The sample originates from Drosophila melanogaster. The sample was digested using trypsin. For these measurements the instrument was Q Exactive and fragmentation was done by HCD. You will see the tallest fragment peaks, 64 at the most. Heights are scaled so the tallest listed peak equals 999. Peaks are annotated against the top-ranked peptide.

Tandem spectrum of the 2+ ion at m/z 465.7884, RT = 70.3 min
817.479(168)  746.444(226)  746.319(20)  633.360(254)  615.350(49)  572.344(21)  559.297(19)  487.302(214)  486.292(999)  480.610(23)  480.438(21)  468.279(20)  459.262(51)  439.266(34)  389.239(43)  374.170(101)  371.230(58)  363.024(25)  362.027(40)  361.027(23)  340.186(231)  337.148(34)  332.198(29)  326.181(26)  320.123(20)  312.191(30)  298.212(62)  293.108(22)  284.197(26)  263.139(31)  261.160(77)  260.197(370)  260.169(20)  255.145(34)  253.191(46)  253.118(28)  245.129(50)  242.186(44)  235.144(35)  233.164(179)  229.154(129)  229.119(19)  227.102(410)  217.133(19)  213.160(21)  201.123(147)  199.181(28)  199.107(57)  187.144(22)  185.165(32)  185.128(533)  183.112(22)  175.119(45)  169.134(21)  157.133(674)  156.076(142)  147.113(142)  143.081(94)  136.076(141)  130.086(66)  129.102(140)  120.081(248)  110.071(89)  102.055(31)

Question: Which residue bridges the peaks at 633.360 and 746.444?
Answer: The separation is 113.084, consistent with leucine or isoleucine (L/I) at residue mass 113.084.

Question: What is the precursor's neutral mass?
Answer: Taking the proton mass 1.00728 off the m/z and then multiplying by 2 gives 929.562 Da.

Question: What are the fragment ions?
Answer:
147.113 y_1 +K
260.197 y_2 +I
389.239 y_3 +E
486.292 y_4 +P
633.360 y_5 +F
746.444 y_6 +L
817.479 y_7 +A
185.128 b_2 +LA
298.212 b_3 +L
129.102 y_1-H2O
130.086 y_1-NH3
242.186 y_2-H2O
371.230 y_3-H2O
468.279 y_4-H2O
615.350 y_5-H2O
157.133 a_2
199.107 int(PE-CO)
217.133 int(FP-CO)
227.102 int(PE)
233.164 int(LF-CO)
245.129 int(FP)
261.160 int(LF)
332.198 int(ALF)
340.186 int(PEI)
374.170 int(FPE)
102.055 imm E
120.081 imm F

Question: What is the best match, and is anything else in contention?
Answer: LALFPEIK, almost certain

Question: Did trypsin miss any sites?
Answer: No site was missed.

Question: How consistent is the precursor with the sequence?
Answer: The theoretical m/z is 465.7866, which gives an error of +3.9 ppm.